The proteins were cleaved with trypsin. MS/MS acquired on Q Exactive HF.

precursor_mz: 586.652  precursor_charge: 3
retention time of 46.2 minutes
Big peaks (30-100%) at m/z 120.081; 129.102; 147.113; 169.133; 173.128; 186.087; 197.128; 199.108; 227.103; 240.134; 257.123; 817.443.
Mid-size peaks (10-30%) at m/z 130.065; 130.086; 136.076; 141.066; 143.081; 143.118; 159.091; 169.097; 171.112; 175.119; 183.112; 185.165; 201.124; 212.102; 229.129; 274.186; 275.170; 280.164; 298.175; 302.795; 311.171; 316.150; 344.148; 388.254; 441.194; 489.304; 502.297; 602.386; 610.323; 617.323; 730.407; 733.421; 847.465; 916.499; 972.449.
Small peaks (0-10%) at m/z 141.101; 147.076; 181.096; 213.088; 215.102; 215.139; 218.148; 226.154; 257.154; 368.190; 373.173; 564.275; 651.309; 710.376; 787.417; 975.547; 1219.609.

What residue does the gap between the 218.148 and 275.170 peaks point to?
The separation is 57.022, consistent with glycine (G) at residue mass 57.021.

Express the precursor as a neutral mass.
The calculation (m/z − 1.00728) × 3 returns 1756.934 Da.

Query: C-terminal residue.
Lysine, symbol K.

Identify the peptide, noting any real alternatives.
AAPVTVDEKNFPTLGAK (firm, 99%)

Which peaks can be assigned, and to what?
147.113: y1, 218.148: y2, 275.170: y3, 388.254: y4, 489.304: y5, 733.421: y7, 847.465: y8, 975.547: y9, 610.323: y11++, 710.376: y13++, 143.081: b2, 240.134: b3, 129.102: y1-H2O, 130.086: y1-NH3, 201.124: y2-NH3, 280.164: internal-PVT-H2O, 298.175: internal-PVT, 316.150: internal-TVD, 373.173: internal-DEK, 120.081: imm. F

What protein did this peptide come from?
Uncharacterized protein C16A3.08c (Aud_003385, A0A8E0QPE2, Aspergillus udagawae), residues 287 to 303; number of other genes with the same peptide: 3.

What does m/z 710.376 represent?
m/z 710.376: y13++, the last 13 residues (TVDEKNFPTLGAK), charge 2+.

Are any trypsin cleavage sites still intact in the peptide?
1, namely after K9.